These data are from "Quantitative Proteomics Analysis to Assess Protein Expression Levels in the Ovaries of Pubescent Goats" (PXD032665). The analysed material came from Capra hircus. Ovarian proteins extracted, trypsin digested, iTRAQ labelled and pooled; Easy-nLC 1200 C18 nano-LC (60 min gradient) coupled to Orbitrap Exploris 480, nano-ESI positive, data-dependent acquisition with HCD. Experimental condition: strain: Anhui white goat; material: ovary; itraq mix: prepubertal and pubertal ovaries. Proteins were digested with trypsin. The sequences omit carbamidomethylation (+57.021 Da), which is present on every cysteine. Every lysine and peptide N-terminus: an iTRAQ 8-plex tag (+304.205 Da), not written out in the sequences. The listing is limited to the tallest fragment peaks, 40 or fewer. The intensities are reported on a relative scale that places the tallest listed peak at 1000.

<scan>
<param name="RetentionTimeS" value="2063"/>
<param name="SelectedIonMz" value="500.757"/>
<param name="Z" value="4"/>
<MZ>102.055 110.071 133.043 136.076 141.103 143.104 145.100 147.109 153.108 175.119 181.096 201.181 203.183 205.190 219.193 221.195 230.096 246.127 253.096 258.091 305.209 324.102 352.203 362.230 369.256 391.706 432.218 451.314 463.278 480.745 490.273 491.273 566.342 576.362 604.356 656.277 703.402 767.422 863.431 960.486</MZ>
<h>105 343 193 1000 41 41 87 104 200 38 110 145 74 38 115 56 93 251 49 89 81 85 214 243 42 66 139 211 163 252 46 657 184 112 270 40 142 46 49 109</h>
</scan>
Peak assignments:
136.08: imm(Y)
491.27: b2
110.07: imm(H)
604.36: b3
480.75: y5++
362.23: b1
352.20: y3++
451.31: y1
133.04: imm(C(cam))
566.34: y2
463.28: a2
703.40: y3
432.22: y4++
576.36: a3
960.49: y5
102.06: imm(E)
230.10: int. PC-CO
258.09: int. PC
324.10: int. YC
305.21: cleaved tag
863.43: y4
767.42: b4
Best candidate: GELYCLPCHDK
Probability correct: 0.99
Also possible: none
Molecular formula: C73[13C]14H138N22[15N]2O25S2
Intensity explained: 76%
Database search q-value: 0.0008
Neutral mass: 1998.999 Da
Order not shown by the fragments: C5-L6